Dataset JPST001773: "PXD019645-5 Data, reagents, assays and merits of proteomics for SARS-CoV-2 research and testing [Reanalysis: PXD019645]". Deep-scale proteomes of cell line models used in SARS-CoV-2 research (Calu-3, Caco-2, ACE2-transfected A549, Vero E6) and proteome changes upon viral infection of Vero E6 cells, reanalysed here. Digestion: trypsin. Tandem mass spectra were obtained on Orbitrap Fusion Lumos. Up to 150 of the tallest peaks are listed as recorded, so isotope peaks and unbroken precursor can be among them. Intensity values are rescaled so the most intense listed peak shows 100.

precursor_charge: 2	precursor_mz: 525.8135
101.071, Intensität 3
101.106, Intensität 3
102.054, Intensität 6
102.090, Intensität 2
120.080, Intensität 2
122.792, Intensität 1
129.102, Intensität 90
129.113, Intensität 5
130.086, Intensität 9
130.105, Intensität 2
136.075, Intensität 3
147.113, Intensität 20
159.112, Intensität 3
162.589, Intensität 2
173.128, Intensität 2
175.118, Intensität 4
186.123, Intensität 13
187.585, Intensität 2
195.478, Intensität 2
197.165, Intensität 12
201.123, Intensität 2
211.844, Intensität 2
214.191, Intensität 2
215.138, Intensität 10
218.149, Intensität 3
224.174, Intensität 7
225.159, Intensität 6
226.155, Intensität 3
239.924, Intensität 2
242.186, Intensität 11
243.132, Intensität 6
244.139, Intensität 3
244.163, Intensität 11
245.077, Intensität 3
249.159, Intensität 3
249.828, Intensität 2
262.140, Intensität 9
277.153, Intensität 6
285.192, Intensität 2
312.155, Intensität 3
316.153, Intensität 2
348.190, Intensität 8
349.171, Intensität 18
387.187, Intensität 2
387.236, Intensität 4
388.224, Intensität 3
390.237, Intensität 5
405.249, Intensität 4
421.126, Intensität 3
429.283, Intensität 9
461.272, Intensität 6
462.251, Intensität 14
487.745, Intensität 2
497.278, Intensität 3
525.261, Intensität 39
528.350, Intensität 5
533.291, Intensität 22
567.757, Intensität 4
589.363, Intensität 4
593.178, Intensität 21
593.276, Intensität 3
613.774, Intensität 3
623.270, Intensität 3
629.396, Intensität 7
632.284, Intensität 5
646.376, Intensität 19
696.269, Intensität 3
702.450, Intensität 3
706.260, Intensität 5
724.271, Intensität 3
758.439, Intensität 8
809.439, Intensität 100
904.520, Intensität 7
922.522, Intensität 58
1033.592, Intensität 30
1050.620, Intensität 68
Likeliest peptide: KLYLALSDK
Confidence: near certain, 99%
Molecular formula: C49H83N11O14
Theoretical neutral mass: 1049.6121 Da
Intensity explained: 66%
Neutral mass: 1049.612 Da
Peak assignments:
101.106,a1
129.102,y1-H2O
130.086,y1-NH3
130.105,y1-H2O isotope
136.075,imm. Y
147.113,y1
173.128,LS-CO internal
201.123,LS internal
214.191,a2
224.174,b2-H2O
225.159,b2-NH3
242.186,b2
249.159,LY-CO internal
262.140,y2
277.153,LY internal
348.190,YLA internal
349.171,y3
387.187,ALSD internal
387.236,b3-H2O
388.224,b3-NH3
390.237,LYL internal
405.249,b3
461.272,LYLA internal
462.251,y4
533.291,y5
589.363,b5
646.376,y6
702.450,b6
809.439,y7
904.520,b8
922.522,y8
1050.620,parent